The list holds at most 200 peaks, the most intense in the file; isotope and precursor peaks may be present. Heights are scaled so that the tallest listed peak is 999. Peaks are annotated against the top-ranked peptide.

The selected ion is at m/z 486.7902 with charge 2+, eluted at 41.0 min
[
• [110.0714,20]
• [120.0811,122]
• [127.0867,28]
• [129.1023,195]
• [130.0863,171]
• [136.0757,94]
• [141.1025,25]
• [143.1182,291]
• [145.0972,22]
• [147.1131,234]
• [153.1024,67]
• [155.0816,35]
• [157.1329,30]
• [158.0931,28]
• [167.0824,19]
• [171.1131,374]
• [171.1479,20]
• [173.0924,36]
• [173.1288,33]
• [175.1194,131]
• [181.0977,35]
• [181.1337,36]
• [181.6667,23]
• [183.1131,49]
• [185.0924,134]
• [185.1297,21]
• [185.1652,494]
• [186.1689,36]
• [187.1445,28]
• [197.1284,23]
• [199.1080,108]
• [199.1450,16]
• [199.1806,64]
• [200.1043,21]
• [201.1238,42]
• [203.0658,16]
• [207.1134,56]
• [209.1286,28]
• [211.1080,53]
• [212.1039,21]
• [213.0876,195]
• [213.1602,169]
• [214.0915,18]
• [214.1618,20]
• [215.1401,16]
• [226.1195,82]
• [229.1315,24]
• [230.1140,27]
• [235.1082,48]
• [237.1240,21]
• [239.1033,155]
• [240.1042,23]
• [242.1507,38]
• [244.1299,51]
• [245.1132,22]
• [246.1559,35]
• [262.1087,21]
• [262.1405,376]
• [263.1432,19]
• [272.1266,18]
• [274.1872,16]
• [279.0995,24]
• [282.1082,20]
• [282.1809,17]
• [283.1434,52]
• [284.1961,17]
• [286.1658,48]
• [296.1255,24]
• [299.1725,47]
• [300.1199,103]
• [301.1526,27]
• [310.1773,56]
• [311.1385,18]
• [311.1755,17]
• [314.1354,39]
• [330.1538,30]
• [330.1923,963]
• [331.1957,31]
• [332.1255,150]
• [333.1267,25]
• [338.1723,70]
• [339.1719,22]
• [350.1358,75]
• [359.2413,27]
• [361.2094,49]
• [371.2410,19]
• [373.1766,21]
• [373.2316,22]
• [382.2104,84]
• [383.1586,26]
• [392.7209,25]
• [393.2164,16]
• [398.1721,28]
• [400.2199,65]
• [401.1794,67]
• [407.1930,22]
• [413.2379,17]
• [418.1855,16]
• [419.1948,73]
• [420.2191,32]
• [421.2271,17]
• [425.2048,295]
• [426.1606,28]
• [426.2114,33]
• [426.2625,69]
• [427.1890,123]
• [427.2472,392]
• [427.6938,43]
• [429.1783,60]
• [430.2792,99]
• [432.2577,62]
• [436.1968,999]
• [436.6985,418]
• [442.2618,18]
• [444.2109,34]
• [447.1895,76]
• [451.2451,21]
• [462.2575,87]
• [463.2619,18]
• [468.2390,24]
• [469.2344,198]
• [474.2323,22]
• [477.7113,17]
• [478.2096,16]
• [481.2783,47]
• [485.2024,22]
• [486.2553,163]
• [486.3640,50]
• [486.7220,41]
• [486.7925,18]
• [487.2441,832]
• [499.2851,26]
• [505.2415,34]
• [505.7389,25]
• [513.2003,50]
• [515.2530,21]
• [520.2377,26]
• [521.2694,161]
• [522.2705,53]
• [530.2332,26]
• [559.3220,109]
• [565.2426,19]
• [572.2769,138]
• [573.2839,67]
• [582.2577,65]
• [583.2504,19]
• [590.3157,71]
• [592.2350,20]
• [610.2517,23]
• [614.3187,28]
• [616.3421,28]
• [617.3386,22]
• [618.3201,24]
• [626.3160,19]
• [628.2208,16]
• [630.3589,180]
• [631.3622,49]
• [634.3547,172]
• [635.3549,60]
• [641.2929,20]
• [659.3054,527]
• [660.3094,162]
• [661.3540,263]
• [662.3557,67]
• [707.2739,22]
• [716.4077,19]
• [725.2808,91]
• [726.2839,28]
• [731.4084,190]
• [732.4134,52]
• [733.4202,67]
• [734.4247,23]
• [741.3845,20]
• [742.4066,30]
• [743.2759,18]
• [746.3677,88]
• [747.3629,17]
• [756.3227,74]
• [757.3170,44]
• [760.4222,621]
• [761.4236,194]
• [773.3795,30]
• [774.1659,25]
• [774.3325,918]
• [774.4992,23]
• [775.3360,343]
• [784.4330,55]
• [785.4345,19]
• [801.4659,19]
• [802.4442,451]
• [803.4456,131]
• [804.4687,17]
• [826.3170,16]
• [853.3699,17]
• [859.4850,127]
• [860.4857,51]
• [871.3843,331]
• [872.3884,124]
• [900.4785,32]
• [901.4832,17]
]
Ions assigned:
m/z 147.1131: y1
m/z 262.1405: y2
m/z 361.2094: y3
m/z 462.2575: y4
m/z 590.3157: y5
m/z 661.3540: y6
m/z 760.4222: y7
m/z 859.4850: y8
m/z 213.1602: b2
m/z 129.1023: y1-H2O
m/z 130.0863: y1-NH3
m/z 244.1299: y2-H2O
m/z 245.1132: y2-NH3
m/z 742.4066: y7-H2O
m/z 185.1652: a2
m/z 486.7925: p²⁺
m/z 186.1689: a2 iso1
m/z 214.1618: b2 iso1
m/z 263.1432: y2 iso1
m/z 463.2619: y4 iso1
m/z 662.3557: y6 iso1
m/z 761.4236: y7 iso1
m/z 860.4857: y8 iso1
Candidates:
#1 IVVAQTVDK | 0.99
Modified residues: none
Formula: C43H77N11O14
Calculated mass: 971.5651 Da
Mass error: +0.7 ppm
Matched intensity: 18%
Protein: DNA-directed RNA polymerase subunit beta' (rpoC, P9WGY7)
Protein's organism: Mycobacterium tuberculosis
Observed mass: 971.566 Da
Residues the ladder does not order: none

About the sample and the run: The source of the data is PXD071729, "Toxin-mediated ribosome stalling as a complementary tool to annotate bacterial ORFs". Species: Mycobacterium tuberculosis H37Rv. The enzyme used for digestion was trypsin. Acquired on Orbitrap Eclipse.